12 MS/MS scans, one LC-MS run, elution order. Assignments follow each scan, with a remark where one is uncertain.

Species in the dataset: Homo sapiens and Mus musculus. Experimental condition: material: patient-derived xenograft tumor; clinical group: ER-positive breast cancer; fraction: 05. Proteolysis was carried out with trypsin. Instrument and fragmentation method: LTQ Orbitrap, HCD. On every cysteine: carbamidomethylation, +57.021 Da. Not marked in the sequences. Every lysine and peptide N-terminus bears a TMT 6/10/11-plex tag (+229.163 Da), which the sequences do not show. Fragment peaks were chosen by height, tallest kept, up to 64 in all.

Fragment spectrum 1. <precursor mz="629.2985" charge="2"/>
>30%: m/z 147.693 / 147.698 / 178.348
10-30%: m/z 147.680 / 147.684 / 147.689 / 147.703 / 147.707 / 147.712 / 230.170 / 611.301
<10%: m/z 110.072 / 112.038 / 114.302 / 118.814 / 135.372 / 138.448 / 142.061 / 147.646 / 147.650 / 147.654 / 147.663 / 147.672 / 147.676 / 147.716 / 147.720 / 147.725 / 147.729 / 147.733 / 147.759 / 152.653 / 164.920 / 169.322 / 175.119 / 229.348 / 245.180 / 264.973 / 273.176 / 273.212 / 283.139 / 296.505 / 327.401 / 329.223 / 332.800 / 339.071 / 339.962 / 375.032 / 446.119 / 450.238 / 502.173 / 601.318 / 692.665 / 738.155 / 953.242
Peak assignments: no assignments
ID: no peptide assigned

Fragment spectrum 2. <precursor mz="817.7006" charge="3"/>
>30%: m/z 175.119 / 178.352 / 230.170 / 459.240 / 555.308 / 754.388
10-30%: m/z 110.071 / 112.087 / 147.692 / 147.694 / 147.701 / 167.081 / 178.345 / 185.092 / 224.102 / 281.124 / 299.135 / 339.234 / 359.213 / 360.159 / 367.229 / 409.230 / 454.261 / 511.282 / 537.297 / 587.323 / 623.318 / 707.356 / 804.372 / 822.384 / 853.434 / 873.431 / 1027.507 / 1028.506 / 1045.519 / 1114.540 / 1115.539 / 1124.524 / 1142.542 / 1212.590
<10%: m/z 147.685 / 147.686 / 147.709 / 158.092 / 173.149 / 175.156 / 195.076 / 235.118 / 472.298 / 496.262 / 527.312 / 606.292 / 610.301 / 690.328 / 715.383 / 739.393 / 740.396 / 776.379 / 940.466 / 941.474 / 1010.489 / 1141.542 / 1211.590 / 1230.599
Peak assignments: no assignments
ID: unassigned

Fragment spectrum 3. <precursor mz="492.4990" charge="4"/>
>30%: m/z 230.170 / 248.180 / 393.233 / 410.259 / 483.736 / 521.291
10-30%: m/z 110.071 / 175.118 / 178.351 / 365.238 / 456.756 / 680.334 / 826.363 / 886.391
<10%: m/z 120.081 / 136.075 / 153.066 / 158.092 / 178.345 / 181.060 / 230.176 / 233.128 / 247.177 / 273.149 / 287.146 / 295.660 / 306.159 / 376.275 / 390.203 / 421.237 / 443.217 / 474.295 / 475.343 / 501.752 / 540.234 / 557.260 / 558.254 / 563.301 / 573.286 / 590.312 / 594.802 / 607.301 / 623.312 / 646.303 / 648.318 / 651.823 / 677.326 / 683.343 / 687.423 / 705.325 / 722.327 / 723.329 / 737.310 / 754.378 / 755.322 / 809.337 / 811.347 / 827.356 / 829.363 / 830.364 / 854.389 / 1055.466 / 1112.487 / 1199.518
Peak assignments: no assignments
ID: unknown

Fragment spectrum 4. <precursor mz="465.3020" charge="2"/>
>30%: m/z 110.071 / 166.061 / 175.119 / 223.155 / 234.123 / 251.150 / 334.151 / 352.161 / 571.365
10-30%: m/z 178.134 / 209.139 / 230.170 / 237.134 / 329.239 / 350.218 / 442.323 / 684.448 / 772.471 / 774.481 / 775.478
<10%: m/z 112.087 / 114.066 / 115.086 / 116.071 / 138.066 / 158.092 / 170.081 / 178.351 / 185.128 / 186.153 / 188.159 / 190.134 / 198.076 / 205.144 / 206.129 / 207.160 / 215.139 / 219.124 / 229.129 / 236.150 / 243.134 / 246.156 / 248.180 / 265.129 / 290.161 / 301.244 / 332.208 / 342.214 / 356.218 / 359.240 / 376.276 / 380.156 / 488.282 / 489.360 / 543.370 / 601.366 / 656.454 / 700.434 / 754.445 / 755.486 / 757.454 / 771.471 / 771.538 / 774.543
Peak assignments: no assignments
ID: no confident match

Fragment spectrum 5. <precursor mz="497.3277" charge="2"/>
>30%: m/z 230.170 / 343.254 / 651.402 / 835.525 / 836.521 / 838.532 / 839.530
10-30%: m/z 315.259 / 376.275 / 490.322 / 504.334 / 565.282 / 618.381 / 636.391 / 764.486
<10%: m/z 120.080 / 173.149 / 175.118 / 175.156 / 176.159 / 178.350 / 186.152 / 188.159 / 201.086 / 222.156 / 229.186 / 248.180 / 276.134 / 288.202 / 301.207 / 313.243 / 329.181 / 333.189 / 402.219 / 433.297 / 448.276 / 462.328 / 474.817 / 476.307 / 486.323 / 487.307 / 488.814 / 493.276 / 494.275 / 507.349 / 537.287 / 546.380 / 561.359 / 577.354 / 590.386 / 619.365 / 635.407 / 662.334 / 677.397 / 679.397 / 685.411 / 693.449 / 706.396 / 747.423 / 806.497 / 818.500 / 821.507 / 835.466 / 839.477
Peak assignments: no assignments
ID: not identified

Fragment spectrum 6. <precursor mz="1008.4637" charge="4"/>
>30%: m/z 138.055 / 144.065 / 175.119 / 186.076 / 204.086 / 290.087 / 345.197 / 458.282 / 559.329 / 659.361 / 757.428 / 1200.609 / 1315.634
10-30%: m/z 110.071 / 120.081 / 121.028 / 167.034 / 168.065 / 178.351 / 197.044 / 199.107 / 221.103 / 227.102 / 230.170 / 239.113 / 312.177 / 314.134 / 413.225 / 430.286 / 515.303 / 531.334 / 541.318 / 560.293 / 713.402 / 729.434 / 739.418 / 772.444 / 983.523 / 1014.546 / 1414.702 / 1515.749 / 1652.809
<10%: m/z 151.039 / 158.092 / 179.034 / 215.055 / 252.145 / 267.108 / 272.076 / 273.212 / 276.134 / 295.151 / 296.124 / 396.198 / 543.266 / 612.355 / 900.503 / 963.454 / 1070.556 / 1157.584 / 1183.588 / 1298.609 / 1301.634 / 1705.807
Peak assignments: no assignments
ID: unidentified

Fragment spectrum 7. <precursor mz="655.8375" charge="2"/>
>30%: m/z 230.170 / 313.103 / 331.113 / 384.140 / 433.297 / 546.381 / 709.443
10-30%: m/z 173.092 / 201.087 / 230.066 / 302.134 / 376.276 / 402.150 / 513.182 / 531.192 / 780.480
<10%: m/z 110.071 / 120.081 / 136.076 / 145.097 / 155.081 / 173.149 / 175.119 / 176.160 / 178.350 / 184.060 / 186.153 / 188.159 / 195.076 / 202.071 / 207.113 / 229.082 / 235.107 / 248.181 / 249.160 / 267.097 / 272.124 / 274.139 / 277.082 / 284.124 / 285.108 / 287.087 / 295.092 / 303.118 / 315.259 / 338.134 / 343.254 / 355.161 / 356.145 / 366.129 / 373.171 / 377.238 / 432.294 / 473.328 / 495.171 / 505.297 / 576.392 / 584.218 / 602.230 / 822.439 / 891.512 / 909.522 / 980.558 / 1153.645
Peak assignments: no assignments
ID: none found

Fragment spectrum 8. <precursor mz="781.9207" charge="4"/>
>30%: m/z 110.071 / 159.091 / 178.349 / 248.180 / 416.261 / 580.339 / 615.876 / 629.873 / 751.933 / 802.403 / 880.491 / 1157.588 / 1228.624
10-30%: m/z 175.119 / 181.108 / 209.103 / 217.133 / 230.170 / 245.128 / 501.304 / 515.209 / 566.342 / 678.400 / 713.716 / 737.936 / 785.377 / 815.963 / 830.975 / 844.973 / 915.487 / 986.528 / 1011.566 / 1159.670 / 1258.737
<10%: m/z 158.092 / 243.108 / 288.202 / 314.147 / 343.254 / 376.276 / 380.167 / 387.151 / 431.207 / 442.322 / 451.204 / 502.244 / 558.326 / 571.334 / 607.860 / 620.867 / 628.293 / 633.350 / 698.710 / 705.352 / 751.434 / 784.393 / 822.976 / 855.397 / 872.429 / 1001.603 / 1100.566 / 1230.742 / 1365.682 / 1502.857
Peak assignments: no assignments
ID: no peptide assigned

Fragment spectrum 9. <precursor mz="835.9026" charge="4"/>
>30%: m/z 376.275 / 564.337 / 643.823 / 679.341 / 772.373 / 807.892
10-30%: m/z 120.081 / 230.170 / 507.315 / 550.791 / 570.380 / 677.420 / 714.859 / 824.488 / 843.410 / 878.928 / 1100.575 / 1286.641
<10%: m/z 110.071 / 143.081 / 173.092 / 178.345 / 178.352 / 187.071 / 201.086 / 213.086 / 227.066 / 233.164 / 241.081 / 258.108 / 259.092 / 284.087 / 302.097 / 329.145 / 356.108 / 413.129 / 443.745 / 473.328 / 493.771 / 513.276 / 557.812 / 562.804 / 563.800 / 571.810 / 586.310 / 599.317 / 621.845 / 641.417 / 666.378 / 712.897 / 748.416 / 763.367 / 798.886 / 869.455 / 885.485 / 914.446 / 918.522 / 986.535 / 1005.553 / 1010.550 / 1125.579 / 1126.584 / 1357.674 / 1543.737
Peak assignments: no assignments
ID: not identified

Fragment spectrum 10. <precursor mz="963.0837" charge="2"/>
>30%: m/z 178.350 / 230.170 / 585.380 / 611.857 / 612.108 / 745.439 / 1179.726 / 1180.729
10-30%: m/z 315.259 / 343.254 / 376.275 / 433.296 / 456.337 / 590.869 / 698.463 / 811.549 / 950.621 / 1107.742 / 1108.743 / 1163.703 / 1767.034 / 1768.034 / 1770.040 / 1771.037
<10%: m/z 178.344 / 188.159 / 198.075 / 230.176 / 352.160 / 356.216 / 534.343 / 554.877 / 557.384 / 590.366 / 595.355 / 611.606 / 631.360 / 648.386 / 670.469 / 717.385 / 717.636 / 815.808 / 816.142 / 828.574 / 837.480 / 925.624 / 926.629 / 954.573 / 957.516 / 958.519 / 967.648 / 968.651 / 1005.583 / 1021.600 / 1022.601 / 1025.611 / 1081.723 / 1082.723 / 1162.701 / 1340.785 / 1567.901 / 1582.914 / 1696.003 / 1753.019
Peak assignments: 376.275 (y1 +K), 433.296 (y2 +G), 534.343 (y3 +T), 648.386 (y4 +N), 745.439 (y5 +P), 957.516 (y7 +PD), 343.254 (b1 +I), 456.337 (b2 +L), 585.380 (b3 +E), 698.463 (b4 +L), 811.549 (b5 +L), 967.648 (b6 +R), 1179.726 (b8 +PD), 590.366 (b8++), 631.360 (y4-NH3), 950.621 (b6-NH3), 1162.701 (b8-NH3), 315.259 (a1), 557.384 (a3), 670.469 (a4), 356.216 (LEL internal), 230.170 (tag ion), 590.869 (b8++ isotope), 958.519 (y7 isotope), 968.651 (b6 isotope), 1163.703 (b8-NH3 isotope), 1180.729 (b8 isotope)
ID: ILELLRPDPNTGK picked at isotope +1
Match probability: 90%

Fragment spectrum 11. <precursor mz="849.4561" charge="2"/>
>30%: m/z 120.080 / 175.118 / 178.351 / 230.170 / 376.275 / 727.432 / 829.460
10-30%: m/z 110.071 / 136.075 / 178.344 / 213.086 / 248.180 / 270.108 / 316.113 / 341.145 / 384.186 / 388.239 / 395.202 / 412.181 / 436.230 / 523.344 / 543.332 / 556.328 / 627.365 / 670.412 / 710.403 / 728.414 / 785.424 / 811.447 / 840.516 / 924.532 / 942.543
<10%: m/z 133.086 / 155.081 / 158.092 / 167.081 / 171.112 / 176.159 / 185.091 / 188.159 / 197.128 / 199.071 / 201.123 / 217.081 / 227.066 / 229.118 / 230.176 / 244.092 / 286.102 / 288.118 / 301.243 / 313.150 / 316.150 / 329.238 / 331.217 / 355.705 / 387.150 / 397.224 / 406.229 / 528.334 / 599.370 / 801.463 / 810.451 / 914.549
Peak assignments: no assignments
ID: no confident match

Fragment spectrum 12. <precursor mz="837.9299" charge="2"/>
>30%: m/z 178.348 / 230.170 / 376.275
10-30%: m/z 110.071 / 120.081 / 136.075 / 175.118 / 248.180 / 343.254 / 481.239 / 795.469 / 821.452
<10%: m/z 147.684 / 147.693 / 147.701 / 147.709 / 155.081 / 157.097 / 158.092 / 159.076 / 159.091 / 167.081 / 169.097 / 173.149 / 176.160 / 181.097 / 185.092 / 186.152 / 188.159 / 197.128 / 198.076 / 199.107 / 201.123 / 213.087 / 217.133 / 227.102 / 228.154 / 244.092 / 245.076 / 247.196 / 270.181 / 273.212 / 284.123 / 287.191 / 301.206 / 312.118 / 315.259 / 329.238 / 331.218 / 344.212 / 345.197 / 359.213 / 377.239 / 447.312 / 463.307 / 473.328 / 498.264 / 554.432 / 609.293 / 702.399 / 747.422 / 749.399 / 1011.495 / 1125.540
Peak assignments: no assignments
ID: unknown